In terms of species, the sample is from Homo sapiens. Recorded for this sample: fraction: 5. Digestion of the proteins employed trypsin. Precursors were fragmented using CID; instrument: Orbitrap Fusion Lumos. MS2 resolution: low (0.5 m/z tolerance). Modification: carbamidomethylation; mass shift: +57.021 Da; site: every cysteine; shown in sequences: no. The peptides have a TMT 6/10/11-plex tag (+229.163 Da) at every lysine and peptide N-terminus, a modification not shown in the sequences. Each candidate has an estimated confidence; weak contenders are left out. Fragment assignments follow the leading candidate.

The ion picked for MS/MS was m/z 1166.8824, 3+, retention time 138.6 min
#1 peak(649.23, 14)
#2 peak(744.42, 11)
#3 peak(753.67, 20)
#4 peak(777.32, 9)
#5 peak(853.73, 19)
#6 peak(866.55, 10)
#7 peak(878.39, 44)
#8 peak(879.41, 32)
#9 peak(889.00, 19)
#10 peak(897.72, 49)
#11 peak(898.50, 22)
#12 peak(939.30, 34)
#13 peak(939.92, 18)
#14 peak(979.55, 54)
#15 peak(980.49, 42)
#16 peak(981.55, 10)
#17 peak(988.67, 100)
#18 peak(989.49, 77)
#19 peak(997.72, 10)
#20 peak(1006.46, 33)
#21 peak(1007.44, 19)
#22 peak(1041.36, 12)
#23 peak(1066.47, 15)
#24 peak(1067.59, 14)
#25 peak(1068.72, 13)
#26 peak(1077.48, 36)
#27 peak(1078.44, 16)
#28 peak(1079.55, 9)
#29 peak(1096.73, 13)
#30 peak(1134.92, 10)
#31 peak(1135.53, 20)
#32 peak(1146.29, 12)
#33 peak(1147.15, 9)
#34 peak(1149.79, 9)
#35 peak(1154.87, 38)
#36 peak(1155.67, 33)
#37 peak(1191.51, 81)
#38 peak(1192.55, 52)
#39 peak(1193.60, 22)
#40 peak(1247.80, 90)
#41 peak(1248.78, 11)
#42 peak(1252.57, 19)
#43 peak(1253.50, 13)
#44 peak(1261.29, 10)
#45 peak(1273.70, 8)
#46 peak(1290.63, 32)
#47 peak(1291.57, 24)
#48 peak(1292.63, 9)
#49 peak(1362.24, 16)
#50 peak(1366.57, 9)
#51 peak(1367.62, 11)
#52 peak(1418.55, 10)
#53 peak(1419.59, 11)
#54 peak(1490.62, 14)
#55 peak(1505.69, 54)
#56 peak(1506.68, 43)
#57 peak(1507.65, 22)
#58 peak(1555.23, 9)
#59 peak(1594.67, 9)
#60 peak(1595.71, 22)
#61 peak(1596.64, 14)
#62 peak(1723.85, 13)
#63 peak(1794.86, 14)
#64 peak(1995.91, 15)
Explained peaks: 649.23 is y(5); 777.32 is y(6); 853.73 is y(15)++; 878.39 is y(7); 889.00 is y(16)++; 897.72 is b(14)++; 979.55 is b(7); 980.49 is b(7) isotope; 988.67 is b(16)-H2O++; 997.72 is b(16)++; 1006.46 is y(8); 1007.44 is y(8) isotope; 1041.36 is b(17)++; 1066.47 is b(8); 1077.48 is y(9); 1078.44 is y(9) isotope; 1154.87 is b(19)++; 1191.51 is y(10); 1192.55 is y(10) isotope; 1252.57 is b(9); 1253.50 is b(9) isotope; 1290.63 is y(11); 1291.57 is y(11) isotope; 1366.57 is b(10); 1418.55 is y(12); 1419.59 is y(12) isotope; 1490.62 is b(25)++; 1505.69 is y(13); 1506.68 is y(13) isotope; 1594.67 is b(12)
Match: GMGEDFLSWNDLQATVSQVNAQTQEETDR
Match probability: 99%
Bond coverage: 17 of 28
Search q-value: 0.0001
Species: Homo sapiens